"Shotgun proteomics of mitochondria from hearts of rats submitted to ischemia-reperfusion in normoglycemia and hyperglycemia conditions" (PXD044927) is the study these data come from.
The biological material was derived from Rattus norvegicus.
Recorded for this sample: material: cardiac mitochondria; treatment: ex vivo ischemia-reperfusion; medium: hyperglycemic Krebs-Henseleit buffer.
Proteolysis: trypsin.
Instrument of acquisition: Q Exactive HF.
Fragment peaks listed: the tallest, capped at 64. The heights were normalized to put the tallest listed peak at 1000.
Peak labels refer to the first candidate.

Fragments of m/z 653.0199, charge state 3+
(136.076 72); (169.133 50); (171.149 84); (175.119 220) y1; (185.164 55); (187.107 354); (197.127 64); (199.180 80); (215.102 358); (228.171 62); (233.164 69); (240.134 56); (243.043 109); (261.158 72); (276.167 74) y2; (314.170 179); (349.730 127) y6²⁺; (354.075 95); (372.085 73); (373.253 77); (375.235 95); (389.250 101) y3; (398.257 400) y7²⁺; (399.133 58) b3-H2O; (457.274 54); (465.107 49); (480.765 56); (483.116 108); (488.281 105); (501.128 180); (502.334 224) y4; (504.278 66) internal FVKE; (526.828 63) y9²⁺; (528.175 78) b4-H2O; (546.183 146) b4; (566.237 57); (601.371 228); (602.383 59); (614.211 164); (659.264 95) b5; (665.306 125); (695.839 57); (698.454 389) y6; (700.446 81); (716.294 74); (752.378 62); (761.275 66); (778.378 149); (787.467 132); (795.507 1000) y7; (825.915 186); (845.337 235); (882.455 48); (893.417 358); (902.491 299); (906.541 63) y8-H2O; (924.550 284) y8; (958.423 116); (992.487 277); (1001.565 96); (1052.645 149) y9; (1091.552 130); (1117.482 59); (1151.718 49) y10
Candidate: C(+125.05)STELFVKEPPVLITR - confident, 99%
PTMs: N-ethylmaleimide on C1; Formula: C89H145N21O26S; Monoisotopic mass: 1956.0390 Da; Error: -0.6 ppm; Bond coverage: 11 of 15; Taxon: Rattus norvegicus; Precursor neutral mass: 1956.038 Da; Order not fixed by the main ion series: C1-E4, P11-V12
Likely interfering peptide: GHYTEGAELVDSVLDVVR (3+), giving y3 at 373.253, y4 at 488.281, b7 at 716.294, y7 at 787.467, b8 at 845.337, y8 at 902.491, b9 at 958.423, y9 at 1001.565